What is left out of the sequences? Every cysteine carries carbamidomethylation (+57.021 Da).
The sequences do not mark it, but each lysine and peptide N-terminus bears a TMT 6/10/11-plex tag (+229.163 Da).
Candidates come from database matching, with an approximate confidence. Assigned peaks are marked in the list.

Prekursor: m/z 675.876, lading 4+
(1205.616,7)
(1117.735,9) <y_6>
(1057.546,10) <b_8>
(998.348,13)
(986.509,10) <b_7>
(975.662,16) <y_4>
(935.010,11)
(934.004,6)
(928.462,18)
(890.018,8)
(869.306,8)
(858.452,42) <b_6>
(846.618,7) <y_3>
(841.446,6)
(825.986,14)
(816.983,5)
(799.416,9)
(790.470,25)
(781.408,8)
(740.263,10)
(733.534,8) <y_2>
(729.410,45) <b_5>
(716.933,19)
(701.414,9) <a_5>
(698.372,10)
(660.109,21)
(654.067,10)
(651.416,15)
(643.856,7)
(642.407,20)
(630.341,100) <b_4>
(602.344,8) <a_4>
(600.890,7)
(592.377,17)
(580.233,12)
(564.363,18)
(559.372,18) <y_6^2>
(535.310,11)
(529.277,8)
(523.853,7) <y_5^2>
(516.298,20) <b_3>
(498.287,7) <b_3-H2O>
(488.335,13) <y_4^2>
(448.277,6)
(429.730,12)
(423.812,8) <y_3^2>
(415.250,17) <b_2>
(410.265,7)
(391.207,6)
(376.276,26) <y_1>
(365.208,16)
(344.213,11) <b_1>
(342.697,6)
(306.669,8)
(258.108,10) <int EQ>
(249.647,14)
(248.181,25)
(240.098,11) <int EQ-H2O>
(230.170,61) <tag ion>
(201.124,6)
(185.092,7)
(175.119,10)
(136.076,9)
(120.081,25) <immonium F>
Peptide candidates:
* NATNVEQAFM(ox)TMAAEIKK: 0.50
* NATNVEQAFMTM(ox)AAEIKK: 0.35

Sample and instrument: Sample from Homo sapiens. Recorded for this sample: material: lung tissue; clinical group: never-smoker lung adenocarcinoma without EGFR or ALK alteration; extract: tryptic peptides, high-pH reversed-phase fraction, global proteome; fraction: 7. The proteins had been digested by trypsin. The mass spectrometer used was Q Exactive, with HCD as the fragmentation method.